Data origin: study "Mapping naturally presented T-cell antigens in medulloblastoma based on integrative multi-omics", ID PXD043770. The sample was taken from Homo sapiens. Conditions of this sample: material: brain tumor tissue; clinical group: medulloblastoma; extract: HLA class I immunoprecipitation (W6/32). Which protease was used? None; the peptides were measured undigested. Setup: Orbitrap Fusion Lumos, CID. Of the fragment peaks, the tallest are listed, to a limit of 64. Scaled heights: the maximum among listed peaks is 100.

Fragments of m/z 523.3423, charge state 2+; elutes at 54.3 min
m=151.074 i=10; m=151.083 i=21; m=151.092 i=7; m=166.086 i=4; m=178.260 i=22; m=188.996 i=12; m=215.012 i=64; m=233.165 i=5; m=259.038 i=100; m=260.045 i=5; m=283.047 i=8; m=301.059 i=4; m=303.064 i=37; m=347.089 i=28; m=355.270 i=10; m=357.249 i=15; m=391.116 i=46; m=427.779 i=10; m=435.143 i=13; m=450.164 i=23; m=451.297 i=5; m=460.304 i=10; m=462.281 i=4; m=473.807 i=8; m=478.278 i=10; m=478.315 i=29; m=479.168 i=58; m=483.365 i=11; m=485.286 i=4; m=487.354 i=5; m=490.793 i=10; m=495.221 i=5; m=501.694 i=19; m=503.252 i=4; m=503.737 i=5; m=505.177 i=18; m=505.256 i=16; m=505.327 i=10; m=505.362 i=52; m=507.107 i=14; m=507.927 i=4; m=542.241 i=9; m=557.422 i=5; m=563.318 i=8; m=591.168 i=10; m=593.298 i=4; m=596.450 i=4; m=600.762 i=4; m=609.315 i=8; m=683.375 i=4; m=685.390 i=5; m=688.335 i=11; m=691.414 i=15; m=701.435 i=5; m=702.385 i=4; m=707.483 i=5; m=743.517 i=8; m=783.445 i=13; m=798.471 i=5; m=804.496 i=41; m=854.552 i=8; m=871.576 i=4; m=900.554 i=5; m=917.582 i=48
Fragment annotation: 355.270 is b3+, 427.779 is b7-NH3++, 483.365 is b4+, 563.318 is y5+, 596.450 is b5+, 691.414 is y6+, 743.517 is b6+, 804.496 is y7+, 854.552 is b7-NH3+, 871.576 is b7+, 900.554 is y8-NH3+, 917.582 is y8+
Candidates:
* KLLKLFQGV | near certain
Modifications: none | Chemical formula: C51H88N12O11 | Explained intensity: 18% | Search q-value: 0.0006 | Protein's organism: Homo sapiens | Order taken from the database: G8-V9